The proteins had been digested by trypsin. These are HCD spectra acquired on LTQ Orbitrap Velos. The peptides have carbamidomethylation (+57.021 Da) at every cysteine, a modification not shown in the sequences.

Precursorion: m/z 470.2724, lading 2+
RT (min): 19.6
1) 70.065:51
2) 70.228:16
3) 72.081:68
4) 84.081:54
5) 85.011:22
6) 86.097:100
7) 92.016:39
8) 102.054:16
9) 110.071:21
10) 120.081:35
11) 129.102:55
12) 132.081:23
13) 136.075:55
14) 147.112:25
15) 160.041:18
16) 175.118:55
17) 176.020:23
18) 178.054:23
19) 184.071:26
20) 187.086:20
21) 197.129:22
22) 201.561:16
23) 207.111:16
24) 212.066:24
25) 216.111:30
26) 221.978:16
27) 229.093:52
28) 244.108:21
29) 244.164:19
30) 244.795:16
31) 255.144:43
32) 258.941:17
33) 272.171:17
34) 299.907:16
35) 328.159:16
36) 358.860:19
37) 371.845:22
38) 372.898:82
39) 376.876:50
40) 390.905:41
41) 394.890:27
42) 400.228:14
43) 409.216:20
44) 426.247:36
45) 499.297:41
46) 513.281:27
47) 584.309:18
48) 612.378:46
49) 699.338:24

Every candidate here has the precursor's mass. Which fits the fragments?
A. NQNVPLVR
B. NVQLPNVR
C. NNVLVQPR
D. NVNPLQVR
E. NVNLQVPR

C
Series b and y, matched ions: 1 for A, 1 for B, 7 for C, 3 for D and 5 for E.

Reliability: confident, 99%
Explained peaks: y1 175.118 | y2 272.171 | y3 400.228 | y4 499.297 | y5 612.378 | b2 229.093 | b3 328.159 | y2-NH3 255.144 | b2-NH3 212.066 | imm(P) 70.065 | imm(V) 72.081 | imm(L/I) 86.097